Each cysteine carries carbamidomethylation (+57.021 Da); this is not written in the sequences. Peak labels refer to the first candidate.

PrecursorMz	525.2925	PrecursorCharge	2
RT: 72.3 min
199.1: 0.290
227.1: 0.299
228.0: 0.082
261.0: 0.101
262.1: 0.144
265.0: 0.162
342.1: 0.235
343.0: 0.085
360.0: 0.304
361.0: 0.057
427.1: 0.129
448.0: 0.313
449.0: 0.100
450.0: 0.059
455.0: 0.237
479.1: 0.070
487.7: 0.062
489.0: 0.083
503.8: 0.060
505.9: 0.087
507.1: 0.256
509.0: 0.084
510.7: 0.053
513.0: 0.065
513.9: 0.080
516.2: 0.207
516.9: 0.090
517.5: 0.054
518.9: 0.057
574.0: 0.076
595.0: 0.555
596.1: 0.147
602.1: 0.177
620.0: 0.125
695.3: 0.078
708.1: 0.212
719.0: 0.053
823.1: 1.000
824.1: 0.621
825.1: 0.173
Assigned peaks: y2+ 262.1, y3+ 448.0, y4+ 595.0, y5+ 708.1, y6+ 823.1, b2+ 227.1, b3+ 342.1, b4+ 455.0, b5+ 602.1, a2+ 199.1, a4+ 427.1, p-H2O++ 516.2, y3+ 13C 449.0, y4+ 13C 596.1, y6+ 13C 824.1
Assignment: LLDLFWSR (99%)
Chemical formula: C51H76N12O12 | Monoisotopic mass: 1048.5706 Da | Explained intensity: 66% | Bond coverage: 5 of 7

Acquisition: The digesting enzyme was trypsin. Fragmentation used: CID. Low-resolution MS/MS; allow 0.5 m/z on fragment masses.